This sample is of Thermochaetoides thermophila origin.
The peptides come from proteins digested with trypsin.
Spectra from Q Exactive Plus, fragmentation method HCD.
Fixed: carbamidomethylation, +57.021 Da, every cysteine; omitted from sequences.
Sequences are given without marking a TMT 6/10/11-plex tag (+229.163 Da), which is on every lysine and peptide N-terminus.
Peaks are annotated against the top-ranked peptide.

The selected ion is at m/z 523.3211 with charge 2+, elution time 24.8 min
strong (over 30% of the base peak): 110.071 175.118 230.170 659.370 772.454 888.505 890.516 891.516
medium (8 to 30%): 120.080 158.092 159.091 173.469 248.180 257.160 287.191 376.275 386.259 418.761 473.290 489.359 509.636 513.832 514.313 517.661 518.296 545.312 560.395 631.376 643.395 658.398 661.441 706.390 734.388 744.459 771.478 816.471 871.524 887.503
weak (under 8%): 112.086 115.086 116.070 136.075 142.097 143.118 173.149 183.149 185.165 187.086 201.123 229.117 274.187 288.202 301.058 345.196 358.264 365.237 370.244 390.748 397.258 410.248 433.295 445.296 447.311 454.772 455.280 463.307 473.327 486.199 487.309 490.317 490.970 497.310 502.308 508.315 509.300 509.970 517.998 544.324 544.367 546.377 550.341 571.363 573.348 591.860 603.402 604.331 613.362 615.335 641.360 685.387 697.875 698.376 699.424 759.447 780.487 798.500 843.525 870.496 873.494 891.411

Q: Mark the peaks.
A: 175.118 y1, 274.187 y2, 573.348 y4, 759.447 y6, 287.191 b1, 386.259 b2, 473.290 b3, 659.370 b4, 772.454 b5, 871.524 b6, 158.092 y1-NH3, 257.160 y2-NH3, 370.244 y3-NH3, 455.280 b3-H2O, 641.360 b4-H2O, 358.264 a2, 445.296 a3, 631.376 a4, 744.459 a5, 843.525 a6, 514.313 precursor-H2O^2, 112.086 R-NH3 immonium, 159.091 W immonium, 230.170 tag ion

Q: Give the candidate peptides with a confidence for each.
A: {"GVSWLVR": "98%"}
Another precursor seems to contribute: SLDLLHTAIK (3+), giving 376.275 y1, 489.359 y2, 545.312 b3, 560.395 y3, 658.398 b4, 661.441 y4, 771.478 b5, 798.500 y5